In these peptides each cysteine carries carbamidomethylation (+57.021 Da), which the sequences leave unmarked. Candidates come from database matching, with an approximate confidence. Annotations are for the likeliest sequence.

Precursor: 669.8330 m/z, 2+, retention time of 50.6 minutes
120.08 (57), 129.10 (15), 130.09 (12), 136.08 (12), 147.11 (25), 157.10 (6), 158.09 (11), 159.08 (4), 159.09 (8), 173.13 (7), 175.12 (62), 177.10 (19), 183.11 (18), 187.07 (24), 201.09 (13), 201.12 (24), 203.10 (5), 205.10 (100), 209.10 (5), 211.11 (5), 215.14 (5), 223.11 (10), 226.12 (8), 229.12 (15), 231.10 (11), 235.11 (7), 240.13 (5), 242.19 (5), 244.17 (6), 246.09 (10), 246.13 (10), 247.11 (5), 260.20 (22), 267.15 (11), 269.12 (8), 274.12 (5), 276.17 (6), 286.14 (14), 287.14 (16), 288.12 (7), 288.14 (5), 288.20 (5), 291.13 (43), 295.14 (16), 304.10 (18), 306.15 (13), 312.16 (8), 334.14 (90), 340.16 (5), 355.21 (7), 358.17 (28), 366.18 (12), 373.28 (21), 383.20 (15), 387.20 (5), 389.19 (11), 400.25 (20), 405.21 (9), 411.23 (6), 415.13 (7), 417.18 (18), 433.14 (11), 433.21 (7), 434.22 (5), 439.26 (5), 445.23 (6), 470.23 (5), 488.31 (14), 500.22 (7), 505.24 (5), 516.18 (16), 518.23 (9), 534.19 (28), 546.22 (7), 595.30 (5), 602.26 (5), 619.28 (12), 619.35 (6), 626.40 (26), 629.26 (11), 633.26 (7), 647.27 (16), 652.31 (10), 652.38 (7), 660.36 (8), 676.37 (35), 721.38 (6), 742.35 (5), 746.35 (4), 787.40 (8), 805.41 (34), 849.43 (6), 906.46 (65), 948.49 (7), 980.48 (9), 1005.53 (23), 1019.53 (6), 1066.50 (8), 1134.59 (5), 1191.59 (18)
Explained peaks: 120.08 -> imm F, 129.10 -> y1-H2O, 130.09 -> y1-NH3, 147.11 -> y1, 177.10 -> a2, 205.10 -> b2, 242.19 -> y2-H2O, 260.20 -> y2, 286.14 -> GEV internal, 288.12 -> TEG internal, 304.10 -> GMD internal, 306.15 -> a3, 334.14 -> b3, 373.28 -> y3, 405.21 -> a4, 417.18 -> GMDI internal, 433.14 -> EGMD internal, 433.21 -> b4, 488.31 -> y4, 619.35 -> y5, 676.37 -> y6, 787.40 -> y7-H2O, 805.41 -> y7, 906.46 -> y8, 1005.53 -> y9, 1191.59 -> y11
Best match: FGEVTEGMDIIK (confidence 0.99)
PTMs: none
Chemical formula: C59H95N13O20S
Monoisotopic mass: 1337.6537 Da
Intensity explained: 46%
Cleavages seen: 11 of 11
Source protein: Peptidyl-prolyl cis-trans isomerase-like 4 (PPIL4, Q8WUA2)

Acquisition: Sample: Homo sapiens. The sample: clinical group: histologically normal; time: adult; material: monocytes; extract: basic reversed-phase peptide fractionation; method: basic reversed-phase fractionation, LTQ Orbitrap Elite; fraction: 08. Spectra were acquired by HCD fragmentation.